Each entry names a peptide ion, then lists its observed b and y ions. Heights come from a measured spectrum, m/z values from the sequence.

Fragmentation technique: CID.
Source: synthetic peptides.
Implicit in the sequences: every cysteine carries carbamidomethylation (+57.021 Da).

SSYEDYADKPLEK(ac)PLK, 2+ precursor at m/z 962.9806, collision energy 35
```text
357.250, 220 (y3);
467.177, 30 (b4);
497.818, 10 (y8++);
527.355, 310 (y4);
582.204, 80 (b5);
590.850, 10 (y10++);
635.285, 20 (b11++);
656.398, 70 (y5);
672.382, 140 (y11++);
699.807, 30 (b12++);
729.896, 160 (y12++);
745.268, 90 (b6);
769.482, 40 (y6);
784.859, 10 (b13++);
794.417, 90 (y13++);
816.305, 100 (b7);
866.535, 999 (y7);
875.949, 180 (y14++);
889.928, 20 (b15++);
919.465, 40 (y15++);
931.332, 290 (b8);
994.630, 659 (y8);
1059.427, 50 (b9);
1109.656, 390 (y9);
1156.479, 10 (b10);
1180.694, 410 (y10);
1269.563, 60 (b11);
1343.757, 240 (y11);
1398.606, 230 (b12);
1458.784, 110 (y12);
1568.712, 290 (b13);
1587.826, 30 (y13);
1778.848, 40 (b15)
```

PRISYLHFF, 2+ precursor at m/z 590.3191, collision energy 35
```text
254.161, 20 (b2);
313.155, 130 (y2);
434.245, 999 (b7++);
450.214, 80 (y3);
507.780, 659 (b8++);
563.298, 10 (y4);
617.341, 40 (b5);
730.425, 420 (b6);
867.484, 280 (b7);
926.477, 10 (y7)
```

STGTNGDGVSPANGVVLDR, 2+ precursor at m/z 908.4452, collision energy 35
```text
290.146, 20 (y2);
347.156, 10 (b4);
403.230, 80 (y3);
502.298, 170 (y4);
518.221, 10 (b6);
601.367, 30 (y5);
633.247, 60 (b7);
658.388, 140 (y6);
678.349, 10 (y14++);
690.269, 30 (b8);
735.371, 60 (y15++);
772.431, 210 (y7);
785.895, 40 (y16++);
789.337, 150 (b9);
814.405, 140 (y17++);
843.468, 40 (y8);
864.929, 60 (y18++);
876.369, 210 (b10);
940.521, 699 (y9);
973.422, 10 (b11);
1027.553, 999 (y10);
1044.459, 40 (b12);
1126.621, 60 (y11);
1158.502, 40 (b13);
1183.643, 210 (y12);
1215.524, 20 (b14);
1298.670, 50 (y13);
1314.592, 80 (b15);
1355.691, 60 (y14);
1413.661, 60 (b16);
1469.734, 20 (y15);
1526.745, 20 (b17);
1641.771, 30 (b18)
```

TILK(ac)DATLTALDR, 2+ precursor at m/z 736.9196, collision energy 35
```text
215.139, 40 (b2);
290.146, 110 (y2);
328.223, 60 (b3);
344.703, 50 (y6++);
403.230, 140 (y3);
474.267, 300 (y4);
488.259, 20 (y9++);
498.329, 170 (b4);
500.290, 30 (b9++);
535.808, 20 (b10++);
573.312, 100 (y10++);
575.315, 559 (y5);
592.350, 10 (b11++);
613.356, 120 (b5);
629.854, 999 (y11++);
649.864, 20 (b12++);
684.393, 130 (b6);
686.396, 60 (y12++);
688.399, 220 (y6);
785.440, 70 (b7);
789.446, 220 (y7);
860.484, 230 (y8);
898.524, 160 (b8);
975.511, 589 (y9);
999.572, 130 (b9);
1070.609, 40 (b10);
1145.616, 210 (y10);
1183.693, 80 (b11);
1258.700, 140 (y11);
1298.720, 50 (b12)
```

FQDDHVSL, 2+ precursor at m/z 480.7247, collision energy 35
```text
219.134, 140 (y2);
276.134, 410 (b2);
318.202, 30 (y3);
322.127, 20 (b5++);
371.661, 40 (b6++);
391.161, 90 (b3);
407.190, 110 (y7++);
415.177, 250 (b7++);
455.261, 50 (y4);
506.188, 20 (b4);
570.288, 100 (y5);
643.247, 90 (b5);
685.315, 999 (y6);
742.315, 160 (b6);
813.374, 40 (y7);
829.348, 40 (b7)
```

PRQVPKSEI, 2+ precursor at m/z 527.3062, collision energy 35
```text
238.639, 10 (y4++);
254.161, 80 (b2);
261.145, 20 (y2);
289.674, 60 (b5++);
336.700, 10 (y6++);
348.177, 70 (y3);
353.722, 120 (b6++);
382.220, 60 (b3);
397.238, 180 (b7++);
461.759, 819 (b8++);
476.271, 70 (y4);
478.780, 80 (y8++);
481.288, 999 (b4);
573.324, 509 (y5);
578.341, 60 (b5);
672.393, 30 (y6);
706.436, 559 (b6);
793.468, 90 (b7);
800.451, 30 (y7);
922.510, 20 (b8)
```

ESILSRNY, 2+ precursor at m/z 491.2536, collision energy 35
```text
182.081, 490 (y1);
217.082, 180 (b2);
296.124, 130 (y2);
326.674, 70 (y5++);
330.166, 90 (b3);
343.695, 280 (b6++);
383.216, 120 (y6++);
400.717, 999 (b7++);
426.732, 120 (y7++);
443.250, 120 (b4);
452.225, 330 (y3);
530.282, 20 (b5);
539.257, 909 (y4);
652.341, 410 (y5);
686.383, 280 (b6);
765.425, 100 (y6);
800.426, 280 (b7);
852.457, 10 (y7)
```

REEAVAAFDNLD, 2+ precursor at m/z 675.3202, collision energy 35
```text
247.129, 10 (y2);
415.194, 10 (b3);
476.199, 60 (y4);
486.231, 30 (b4);
552.259, 60 (b10++);
585.299, 180 (b5);
608.801, 999 (b11++);
623.267, 170 (y5);
656.336, 120 (b6);
694.304, 60 (y6);
727.373, 250 (b7);
765.341, 130 (y7);
864.410, 20 (y8);
874.442, 180 (b8);
989.469, 40 (b9);
1103.512, 60 (b10)
```